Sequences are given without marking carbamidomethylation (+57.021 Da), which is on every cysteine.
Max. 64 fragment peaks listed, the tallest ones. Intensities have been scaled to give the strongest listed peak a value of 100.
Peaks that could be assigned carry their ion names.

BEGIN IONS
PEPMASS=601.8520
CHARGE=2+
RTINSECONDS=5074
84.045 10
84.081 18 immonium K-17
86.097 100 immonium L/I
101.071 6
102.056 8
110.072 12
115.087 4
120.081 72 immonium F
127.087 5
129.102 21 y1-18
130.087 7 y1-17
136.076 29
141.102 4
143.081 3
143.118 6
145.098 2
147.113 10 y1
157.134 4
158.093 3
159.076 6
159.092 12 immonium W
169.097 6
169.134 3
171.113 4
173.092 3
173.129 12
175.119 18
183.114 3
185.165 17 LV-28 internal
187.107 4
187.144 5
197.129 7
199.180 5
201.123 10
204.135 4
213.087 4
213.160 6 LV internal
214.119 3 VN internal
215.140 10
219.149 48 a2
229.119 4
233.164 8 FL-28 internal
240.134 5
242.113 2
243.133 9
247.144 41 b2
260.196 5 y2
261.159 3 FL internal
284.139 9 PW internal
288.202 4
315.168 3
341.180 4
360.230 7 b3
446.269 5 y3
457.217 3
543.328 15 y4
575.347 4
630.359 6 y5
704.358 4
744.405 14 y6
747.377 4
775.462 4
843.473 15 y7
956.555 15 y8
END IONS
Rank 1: VFLVNSPWIK (0.99)
Chemical formula: C60H91N13O13 | Precursor mass error: +2.9 ppm | Matched intensity: 65% | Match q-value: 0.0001 | Observed mass: 1201.689 Da

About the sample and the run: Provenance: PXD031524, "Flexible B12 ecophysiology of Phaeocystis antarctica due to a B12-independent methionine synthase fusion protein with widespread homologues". Sample origin: Phaeocystis antarctica. Tryptic digests of culture proteins; trap and C18 reverse-phase nano-LC (140 min gradient) on a Q Exactive Orbitrap, data-dependent top-10 MS2, label-free. Proteolysis: trypsin. MS/MS acquired on Q Exactive.